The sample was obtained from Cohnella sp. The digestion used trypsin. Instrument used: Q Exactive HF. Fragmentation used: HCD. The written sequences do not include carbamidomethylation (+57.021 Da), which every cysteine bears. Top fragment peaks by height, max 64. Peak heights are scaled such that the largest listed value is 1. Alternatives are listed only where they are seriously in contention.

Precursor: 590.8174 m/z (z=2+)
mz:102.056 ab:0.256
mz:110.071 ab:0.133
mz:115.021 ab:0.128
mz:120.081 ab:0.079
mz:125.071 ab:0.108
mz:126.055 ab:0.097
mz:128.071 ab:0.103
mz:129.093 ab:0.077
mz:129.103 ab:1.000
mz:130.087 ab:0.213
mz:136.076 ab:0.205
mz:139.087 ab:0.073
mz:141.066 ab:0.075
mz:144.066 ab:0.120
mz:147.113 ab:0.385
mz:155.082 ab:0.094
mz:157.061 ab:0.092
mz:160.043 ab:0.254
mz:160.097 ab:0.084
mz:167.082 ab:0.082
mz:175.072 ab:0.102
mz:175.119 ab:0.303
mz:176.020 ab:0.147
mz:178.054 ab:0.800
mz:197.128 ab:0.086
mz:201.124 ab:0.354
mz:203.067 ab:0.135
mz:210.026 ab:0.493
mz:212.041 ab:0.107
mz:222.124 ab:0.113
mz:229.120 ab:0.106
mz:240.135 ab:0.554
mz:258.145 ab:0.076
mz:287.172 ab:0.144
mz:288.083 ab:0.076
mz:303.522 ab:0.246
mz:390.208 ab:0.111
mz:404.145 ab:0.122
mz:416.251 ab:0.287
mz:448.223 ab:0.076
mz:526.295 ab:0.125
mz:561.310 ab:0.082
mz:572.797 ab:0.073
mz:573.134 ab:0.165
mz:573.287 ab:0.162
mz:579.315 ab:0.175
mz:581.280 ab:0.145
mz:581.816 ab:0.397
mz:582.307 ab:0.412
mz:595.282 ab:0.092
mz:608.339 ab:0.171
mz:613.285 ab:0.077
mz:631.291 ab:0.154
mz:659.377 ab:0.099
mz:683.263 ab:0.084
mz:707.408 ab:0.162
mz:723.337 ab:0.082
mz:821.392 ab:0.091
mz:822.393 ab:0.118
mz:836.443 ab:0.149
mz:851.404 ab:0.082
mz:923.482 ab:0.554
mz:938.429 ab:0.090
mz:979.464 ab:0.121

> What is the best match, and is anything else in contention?
EKSEVYNALK (99%)

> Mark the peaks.
a1 = 102.056; y1-H2O = 129.103; y1-NH3 = 130.087; Imm-Y = 136.076; y1 = 147.113; b2-H2O = 240.135; b2 = 258.145; y9^2 = 526.295; b5 = 573.287; y5 = 608.339; y6 = 707.408; y7 = 836.443; y8 = 923.482